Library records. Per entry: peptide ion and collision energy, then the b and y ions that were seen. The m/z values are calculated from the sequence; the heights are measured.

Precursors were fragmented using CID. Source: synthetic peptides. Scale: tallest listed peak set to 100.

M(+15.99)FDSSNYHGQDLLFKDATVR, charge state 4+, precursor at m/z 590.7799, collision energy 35
175.119;1 <y1>
223.640;1 <y4++>
230.470;1 <y6+++>
274.187;1 <y2>
279.492;1 <y7+++>
281.153;1 <y5++>
295.111;4 <b2>
317.187;1 <y8+++>
345.201;3 <y6++>
354.882;1 <y9+++>
375.235;1 <y3>
393.224;1 <y10+++>
410.138;3 <b3>
418.735;3 <y7++>
446.272;3 <y4>
475.277;2 <y8++>
497.170;1 <b4>
499.687;2 <b8++>
500.604;6 <y13+++>
528.198;1 <b9++>
531.819;20 <y9++>
554.958;7 <y14+++>
561.299;11 <y5>
584.202;1 <b5>
621.983;10 <y16+++>
649.741;4 <b11++>
653.362;2 <y11++>
662.628;1 <b17+++>
681.872;14 <y12++>
689.394;100 <y6>
696.311;1 <b18+++>
698.245;2 <b6>
706.283;2 <b12++>
729.333;1 <b19+++>
738.359;6 <y19+++>
750.402;5 <y13++>
762.825;3 <b13++>
831.934;1 <y14++>
836.359;4 <b14++>
836.462;4 <y7>
861.308;1 <b7>
900.406;1 <b15++>
932.471;1 <y16++>
949.547;1 <y8>
957.920;1 <b16++>
975.987;1 <y17++>
998.367;1 <b8>
1033.500;1 <y18++>
1043.962;1 <b18++>
1055.389;1 <b9>
1062.631;1 <y9>
1093.497;1 <b19++>
1177.658;1 <y10>
1305.716;1 <y11>
1362.738;1 <y12>
1524.642;1 <b13>

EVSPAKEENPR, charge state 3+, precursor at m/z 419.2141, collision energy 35
136.589;1 <y2++>
175.119;1 <y1>
193.611;3 <y3++>
229.118;2 <b2>
258.132;3 <y4++>
272.172;14 <y2>
316.150;1 <b3>
322.654;7 <y5++>
371.193;1 <b7++>
386.215;41 <y3>
386.701;41 <y6++>
413.203;8 <b4>
422.220;5 <y7++>
435.714;1 <b8++>
470.746;100 <y8++>
484.240;4 <b5>
514.262;64 <y9++>
515.257;13 <y4>
541.262;1 <b10++>
563.796;1 <y10++>
612.335;1 <b6>
644.300;2 <y5>
741.378;1 <b7>
772.395;1 <y6>
843.432;1 <y7>

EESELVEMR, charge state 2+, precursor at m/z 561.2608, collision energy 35
175.119;5 <y1>
259.092;4 <b2>
306.159;19 <y2>
324.181;1 <y5++>
346.124;1 <b3>
432.218;9 <y7++>
435.202;100 <y3>
475.167;7 <b4>
496.740;9 <y8++>
534.270;86 <y4>
588.251;5 <b5>
647.354;22 <y5>
687.320;8 <b6>
776.397;7 <y6>
816.362;4 <b7>
863.429;14 <y7>
947.403;4 <b8>
992.472;8 <y8>

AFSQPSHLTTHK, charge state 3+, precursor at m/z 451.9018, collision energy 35
147.113;1 <y1>
193.113;1 <y3++>
219.113;12 <b2>
284.172;1 <y2>
306.145;1 <b3>
368.709;1 <y6++>
385.219;1 <y3>
412.225;1 <y7++>
434.203;4 <b4>
460.751;12 <y8++>
485.243;1 <b9++>
486.267;1 <y4>
524.780;2 <y9++>
531.256;1 <b5>
535.767;1 <b10++>
568.296;100 <y10++>
599.351;1 <y5>
604.296;1 <b11++>
618.288;1 <b6>
641.831;4 <y11++>
736.410;1 <y6>
755.347;1 <b7>
823.442;1 <y7>
920.495;1 <y8>
1070.526;1 <b10>

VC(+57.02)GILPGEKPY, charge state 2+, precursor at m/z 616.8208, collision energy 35
182.081;2 <y1>
260.106;9 <b2>
279.134;12 <y2>
297.150;8 <y5++>
317.128;9 <b3>
402.219;14 <y7++>
407.229;8 <y3>
430.212;18 <b4>
487.271;1 <y9++>
526.284;9 <b10++>
536.271;1 <y4>
543.296;43 <b5>
567.287;12 <y10++>
593.293;12 <y5>
640.349;2 <b6>
690.346;100 <y6>
697.370;1 <b7>
803.430;40 <y7>
826.413;7 <b8>
916.514;8 <y8>
954.508;10 <b9>
973.535;23 <y9>
1051.560;5 <b10>
1133.566;2 <y10>